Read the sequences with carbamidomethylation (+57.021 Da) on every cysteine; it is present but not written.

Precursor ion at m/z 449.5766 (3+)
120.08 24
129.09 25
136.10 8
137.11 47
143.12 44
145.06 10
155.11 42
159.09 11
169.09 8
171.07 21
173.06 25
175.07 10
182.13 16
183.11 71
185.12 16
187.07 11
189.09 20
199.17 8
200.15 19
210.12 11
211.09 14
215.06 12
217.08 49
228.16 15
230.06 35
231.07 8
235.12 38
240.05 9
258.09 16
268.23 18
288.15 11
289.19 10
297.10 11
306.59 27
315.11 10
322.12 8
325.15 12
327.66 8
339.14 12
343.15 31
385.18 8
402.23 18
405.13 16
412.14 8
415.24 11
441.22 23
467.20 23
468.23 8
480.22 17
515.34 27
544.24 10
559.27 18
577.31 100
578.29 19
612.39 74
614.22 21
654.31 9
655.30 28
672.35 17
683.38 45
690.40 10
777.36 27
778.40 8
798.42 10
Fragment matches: 155.11 = y1 +K(+8); 480.22 = y4 +HST; 577.31 = y5 +P; 690.40 = y6 +I; 777.36 = y7 +S; 129.09 = b2 +GA; 228.16 = b3 +V; 137.11 = y1-H2O; 559.27 = y5-H2O; 672.35 = y6-H2O; 210.12 = b3-H2O; 200.15 = a3; 315.11 = a4; 325.15 = b4-H2O or y3-H2O; 343.15 = y3 or b4; 578.29 = y5 M+1; 778.40 = y7 M+1
Sequence: GAVDGGLSIPHSTK(+8) (99%)
Modified residues: a heavy SILAC label on K14; Organism: Homo sapiens; Order not shown by the fragments: G1-A2, D4-L7, H11-T13

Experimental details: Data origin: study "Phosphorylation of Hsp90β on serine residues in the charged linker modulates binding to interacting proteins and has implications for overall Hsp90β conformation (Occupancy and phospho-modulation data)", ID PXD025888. Species sampled: Homo sapiens. Measurements were performed with Orbitrap Fusion as the instrument. Low-resolution MS/MS; allow 0.5 m/z on fragment masses.